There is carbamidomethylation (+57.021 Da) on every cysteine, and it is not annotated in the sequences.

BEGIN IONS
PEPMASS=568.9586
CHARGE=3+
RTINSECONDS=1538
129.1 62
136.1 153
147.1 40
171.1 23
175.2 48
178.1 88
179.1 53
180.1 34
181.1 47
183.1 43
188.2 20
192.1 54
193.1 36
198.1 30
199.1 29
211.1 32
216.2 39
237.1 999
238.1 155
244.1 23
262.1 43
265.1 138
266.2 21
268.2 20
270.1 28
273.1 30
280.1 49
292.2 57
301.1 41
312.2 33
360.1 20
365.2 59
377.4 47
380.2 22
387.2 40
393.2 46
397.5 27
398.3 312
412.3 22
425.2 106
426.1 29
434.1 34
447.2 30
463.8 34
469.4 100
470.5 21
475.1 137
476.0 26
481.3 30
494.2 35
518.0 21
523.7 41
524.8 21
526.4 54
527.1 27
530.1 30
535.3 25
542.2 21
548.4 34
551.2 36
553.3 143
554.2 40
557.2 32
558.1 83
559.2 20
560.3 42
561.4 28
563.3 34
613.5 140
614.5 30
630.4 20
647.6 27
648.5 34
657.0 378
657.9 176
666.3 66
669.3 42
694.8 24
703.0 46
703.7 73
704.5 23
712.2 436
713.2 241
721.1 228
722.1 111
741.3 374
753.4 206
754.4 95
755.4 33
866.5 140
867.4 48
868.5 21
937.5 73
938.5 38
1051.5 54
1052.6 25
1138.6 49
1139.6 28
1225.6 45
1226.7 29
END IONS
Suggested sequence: TYQSSSNALSIKYSR
Estimated confidence: very strong
Next best: -
Molecular formula: C73H117N21O26
Calculated mass: 1703.8479 Da
Precursor mass error: +3.6 ppm
Cleavages seen: 13 of 14
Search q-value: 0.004
Observed mass: 1703.854 Da
Peptide ends: one end was not made by the enzyme
Order taken from the database: T1-Y2
Peaks accounted for: {"136.1": "Imm-Y", "175.2": "y1", "237.1": "a2", "244.1": "y2-H2O", "262.1": "y2", "265.1": "b2", "365.2": "a3", "393.2": "b3", "425.2": "y3", "426.1": "y3 isotope", "469.4": "y8++", "526.4": "y9++", "553.3": "y4", "554.2": "y4 isotope", "613.5": "y11++", "657.0": "y12++", "666.3": "y5", "721.1": "y13++", "753.4": "y6", "754.4": "y6 isotope", "866.5": "y7", "867.4": "y7 isotope", "937.5": "y8", "938.5": "y8 isotope", "1051.5": "y9", "1052.6": "y9 isotope", "1138.6": "y10", "1139.6": "y10 isotope", "1225.6": "y11", "1226.7": "y11 isotope"}

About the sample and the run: The sample was obtained from Sus scrofa domesticus. Conditions of this sample: strain: Duroc; material: seminal plasma extracellular vesicles; method: nano-LC C18, Orbitrap Fusion Lumos, positive mode, data-dependent acquisition. Digestion enzyme: trypsin. Fragmentation type: HCD. MS2 resolution: low (0.5 m/z tolerance).